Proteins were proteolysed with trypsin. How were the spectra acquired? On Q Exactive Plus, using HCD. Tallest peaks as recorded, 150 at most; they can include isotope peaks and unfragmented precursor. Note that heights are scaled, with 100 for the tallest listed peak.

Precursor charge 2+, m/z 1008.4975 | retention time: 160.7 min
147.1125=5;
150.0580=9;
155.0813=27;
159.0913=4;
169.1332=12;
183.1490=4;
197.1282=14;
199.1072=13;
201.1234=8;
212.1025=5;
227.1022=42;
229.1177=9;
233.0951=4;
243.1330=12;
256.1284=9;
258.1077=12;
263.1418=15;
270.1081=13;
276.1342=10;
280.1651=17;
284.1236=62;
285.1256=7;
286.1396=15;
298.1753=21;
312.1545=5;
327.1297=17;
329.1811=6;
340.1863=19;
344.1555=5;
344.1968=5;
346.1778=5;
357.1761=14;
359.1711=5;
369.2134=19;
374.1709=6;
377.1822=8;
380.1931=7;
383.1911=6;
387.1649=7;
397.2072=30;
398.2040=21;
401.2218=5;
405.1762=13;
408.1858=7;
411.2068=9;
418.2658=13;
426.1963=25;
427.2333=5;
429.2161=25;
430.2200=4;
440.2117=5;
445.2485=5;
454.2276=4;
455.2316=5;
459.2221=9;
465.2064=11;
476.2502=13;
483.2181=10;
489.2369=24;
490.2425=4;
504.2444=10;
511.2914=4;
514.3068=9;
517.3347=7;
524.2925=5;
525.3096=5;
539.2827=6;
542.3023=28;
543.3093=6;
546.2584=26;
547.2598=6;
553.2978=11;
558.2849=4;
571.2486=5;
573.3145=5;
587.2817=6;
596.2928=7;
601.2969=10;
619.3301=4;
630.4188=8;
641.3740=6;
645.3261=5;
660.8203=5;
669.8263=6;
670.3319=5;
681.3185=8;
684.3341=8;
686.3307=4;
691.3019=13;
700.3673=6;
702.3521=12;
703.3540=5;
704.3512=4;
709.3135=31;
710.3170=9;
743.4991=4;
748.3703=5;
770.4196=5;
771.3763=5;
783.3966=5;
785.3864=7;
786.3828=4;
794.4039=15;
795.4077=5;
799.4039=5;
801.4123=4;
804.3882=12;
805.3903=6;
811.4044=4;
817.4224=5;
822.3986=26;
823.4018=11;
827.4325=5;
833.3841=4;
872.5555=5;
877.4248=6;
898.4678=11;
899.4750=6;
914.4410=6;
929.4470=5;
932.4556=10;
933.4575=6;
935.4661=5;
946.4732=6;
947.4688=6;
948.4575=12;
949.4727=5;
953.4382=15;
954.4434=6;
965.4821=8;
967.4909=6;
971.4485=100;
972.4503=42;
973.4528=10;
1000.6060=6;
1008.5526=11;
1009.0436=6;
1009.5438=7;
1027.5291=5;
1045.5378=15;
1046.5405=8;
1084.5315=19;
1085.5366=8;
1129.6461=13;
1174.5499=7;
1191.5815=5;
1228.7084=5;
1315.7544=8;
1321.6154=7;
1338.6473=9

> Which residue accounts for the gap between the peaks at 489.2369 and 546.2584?
The residue mass of glycine (G) is 57.0215, which matches the gap of 57.0215.

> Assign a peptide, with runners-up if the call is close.
* VEGAFPVTMLPGDGVGPELM	confident

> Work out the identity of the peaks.
150.0580 (y1); 263.1418 (y2); 489.2369 (y4); 546.2584 (y5); 645.3261 (y6); 702.3521 (y7); 971.4485 (y10); 1084.5315 (y11); 229.1177 (b2); 286.1396 (b3); 357.1761 (b4); 504.2444 (b5); 601.2969 (b6); 700.3673 (b7); 801.4123 (b8); 932.4556 (b9); 1045.5378 (b10); 374.1709 (y3-18); 684.3341 (y7-18); 953.4382 (y10-18); 783.3966 (b8-18); 914.4410 (b9-18); 1027.5291 (b10-18); 201.1234 (a2); 329.1811 (a4); 476.2502 (a5); 258.1077 (internal EGA); 270.1081 (internal PGD); 276.1342 (internal GAF); 280.1651 (internal PVT-18); 284.1236 (internal GPE); 298.1753 (internal PVT); 327.1297 (internal PGDG); 340.1863 (internal PEL); 344.1968 (internal FPV); 346.1778 (internal TML); 383.1911 (internal LPGD); 397.2072 (internal GPEL); 405.1762 (internal EGAF); 426.1963 (internal PGDGV); 429.2161 (internal PVTM); 445.2485 (internal VTML); 483.2181 (internal PGDGVG); 542.3023 (internal PVTML); 285.1256 (internal GPE M+1); 430.2200 (internal PVTM M+1); 490.2425 (y4 M+1); 543.3093 (internal PVTML M+1); 547.2598 (y5 M+1); 703.3540 (y7 M+1); 704.3512 (y7 M+2); 933.4575 (b9 M+1); 954.4434 (y10-18 M+1); 972.4503 (y10 M+1); 973.4528 (y10 M+2); 1046.5405 (b10 M+1); 1085.5366 (y11 M+1)

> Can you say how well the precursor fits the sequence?
Calculated m/z: 1008.4945; error: +3.0 ppm.

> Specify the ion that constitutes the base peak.
The ion y10 accounts for m/z 971.4485: the last 10 residues (PGDGVGPELM), charge 1+.

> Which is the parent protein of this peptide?
Isocitrate dehydrogenase [NAD] subunit, mitochondrial (Idh3b, Q91VA7), residues 44 to 63.